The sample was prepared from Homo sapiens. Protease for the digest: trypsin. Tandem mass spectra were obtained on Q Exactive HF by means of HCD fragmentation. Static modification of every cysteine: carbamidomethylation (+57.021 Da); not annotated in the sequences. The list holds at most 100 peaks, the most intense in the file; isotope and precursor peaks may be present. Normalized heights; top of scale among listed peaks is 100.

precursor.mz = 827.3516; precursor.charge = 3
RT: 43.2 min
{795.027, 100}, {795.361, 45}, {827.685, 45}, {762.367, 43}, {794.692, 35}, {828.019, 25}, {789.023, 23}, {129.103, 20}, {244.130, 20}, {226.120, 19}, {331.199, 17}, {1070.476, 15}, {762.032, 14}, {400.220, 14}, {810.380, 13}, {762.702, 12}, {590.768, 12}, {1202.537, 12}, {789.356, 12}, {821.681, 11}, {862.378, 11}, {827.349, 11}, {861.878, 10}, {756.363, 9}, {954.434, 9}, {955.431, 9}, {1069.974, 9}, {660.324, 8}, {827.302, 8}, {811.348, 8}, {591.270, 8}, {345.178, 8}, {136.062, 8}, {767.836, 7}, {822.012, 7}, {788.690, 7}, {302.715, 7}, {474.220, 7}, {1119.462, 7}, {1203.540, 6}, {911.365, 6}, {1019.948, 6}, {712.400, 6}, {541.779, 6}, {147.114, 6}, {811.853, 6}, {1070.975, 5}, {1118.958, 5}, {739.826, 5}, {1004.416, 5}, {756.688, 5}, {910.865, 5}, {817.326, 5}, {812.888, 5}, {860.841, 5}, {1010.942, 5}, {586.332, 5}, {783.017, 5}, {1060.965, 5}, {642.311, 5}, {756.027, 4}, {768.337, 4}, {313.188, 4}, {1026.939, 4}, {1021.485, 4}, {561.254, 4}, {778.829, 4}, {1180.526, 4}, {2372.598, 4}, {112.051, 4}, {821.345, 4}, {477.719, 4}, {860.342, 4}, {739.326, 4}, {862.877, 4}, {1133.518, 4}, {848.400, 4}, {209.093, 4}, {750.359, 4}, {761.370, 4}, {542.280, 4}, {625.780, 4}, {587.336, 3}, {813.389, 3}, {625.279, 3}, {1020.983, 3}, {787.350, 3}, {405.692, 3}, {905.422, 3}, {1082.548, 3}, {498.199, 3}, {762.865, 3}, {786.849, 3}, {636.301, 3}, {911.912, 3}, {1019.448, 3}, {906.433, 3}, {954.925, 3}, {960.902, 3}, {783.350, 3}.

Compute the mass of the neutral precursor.
From (m/z − 1.00728) × 3 we get 2479.033 Da.

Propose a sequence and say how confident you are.
DKTESVTSGPMS(ph)PEGSPSKS(ph)PSK
Certainty: 98%

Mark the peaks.
- 129.103: y1-H2O
- 147.114: y1
- 226.120: b2-H2O
- 244.130: b2
- 313.188: y3-H2O
- 331.199: y3
- 345.178: b3
- 400.220: y4-H3PO4
- 405.692: y7 2+
- 474.220: b4
- 477.719: y9 2+
- 498.199: y4
- 541.779: y11-H3PO4 2+
- 542.280: y11-H3PO4 2+ isotope
- 561.254: b5
- 590.768: y11 2+
- 591.270: y11 2+ isotope
- 625.279: y12-H3PO4 2+
- 625.780: y12-H3PO4 2+ isotope
- 642.311: b6-H2O
- 660.324: b6
- 712.400: y7-H3PO4
- 739.326: y14-H3PO4 2+
- 739.826: y14-H3PO4 2+ isotope
- 761.370: b7
- 767.836: y15-H3PO4 2+
- 768.337: y15-H3PO4 2+ isotope
- 786.849: b16-H3PO4 2+
- 787.350: b16-H3PO4 2+ isotope
- 794.692: p-H3PO4 3+
- 810.380: y7
- 811.348: y16-H3PO4 2+
- 811.853: y16-H3PO4 2+ isotope
- 821.345: p-H2O 3+
- 821.681: p-NH3 3+
- 822.012: p-NH3 3+ isotope
- 827.349: p 3+
- 848.400: b8
- 860.342: y16 2+
- 860.841: y16 2+ isotope
- 861.878: y17-H3PO4 2+
- 862.378: y17-H3PO4 2+ isotope
- 862.877: y17-H3PO4 2+ 2nd isotope
- 905.422: b9
- 906.433: b9 isotope
- 910.865: y17 2+
- 911.365: y17 2+ isotope
- 954.434: y9
- 955.431: y9 isotope
- 1019.448: y20-H3PO4 2+
- 1019.948: y20-H3PO4 2+ isotope
- 1069.974: y21-H3PO4 2+
- 1070.476: y21-H3PO4 2+ isotope
- 1070.975: y21-H3PO4 2+ 2nd isotope
- 1082.548: y11-H3PO4
- 1118.958: y21 2+
- 1119.462: y21 2+ isotope
- 1133.518: b11
- 1180.526: y11
- 1202.537: b12-H3PO4
- 1203.540: b12-H3PO4 isotope

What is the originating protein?
Beta-adducin (ADD2, P35612), residues 682 to 704.

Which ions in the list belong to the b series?
b2, b3, b4, b5, b6, b7, b8, b9 and b11.

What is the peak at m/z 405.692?
m/z 405.692 represents y7 2+, namely the last 7 residues (PSKSPSK), charge 2+.